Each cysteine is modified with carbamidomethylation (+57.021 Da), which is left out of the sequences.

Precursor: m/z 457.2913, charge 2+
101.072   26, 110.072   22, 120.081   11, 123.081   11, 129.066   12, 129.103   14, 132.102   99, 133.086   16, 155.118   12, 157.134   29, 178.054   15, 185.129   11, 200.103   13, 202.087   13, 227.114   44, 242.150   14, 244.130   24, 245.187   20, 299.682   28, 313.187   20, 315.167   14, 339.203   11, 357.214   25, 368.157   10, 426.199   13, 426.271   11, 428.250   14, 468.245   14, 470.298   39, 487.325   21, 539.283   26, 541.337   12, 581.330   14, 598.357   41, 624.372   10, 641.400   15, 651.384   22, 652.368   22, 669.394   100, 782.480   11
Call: KDLLQAIL
Estimated confidence: very high
Alternative assignments: none
Modifications: none
Formula: C42H76N10O12
Theoretical neutral mass: 912.5644 Da
Cleavages seen: 6 of 7
Precursor neutral mass: 912.568 Da
Explained peaks: 132.102 -> y1 +L | 245.187 -> y2 +I | 244.130 -> b2 +KD | 357.214 -> b3 +L | 470.298 -> b4 +L | 598.357 -> b5 +Q | 299.682 -> b5 2+ | 669.394 -> b6 +A | 782.480 -> b7 +I | 426.271 -> y4-H2O | 339.203 -> b3-H2O | 581.330 -> b5-NH3 | 651.384 -> b6-H2O | 652.368 -> b6-NH3 | 641.400 -> a6 | 157.134 -> internal-AI-CO | 185.129 -> internal-AI | 200.103 -> internal-QA | 242.150 -> internal-LQ | 313.187 -> internal-LQA | 101.072 -> imm. Q

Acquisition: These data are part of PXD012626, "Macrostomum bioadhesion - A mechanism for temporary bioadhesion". Sampled organism(s): Macrostomum lignano. Sample conditions: strain: DV1; material: tail tissue; extract: deglycosylated. enzyme=Lys-N. Spectra from Q Exactive, fragmentation method HCD.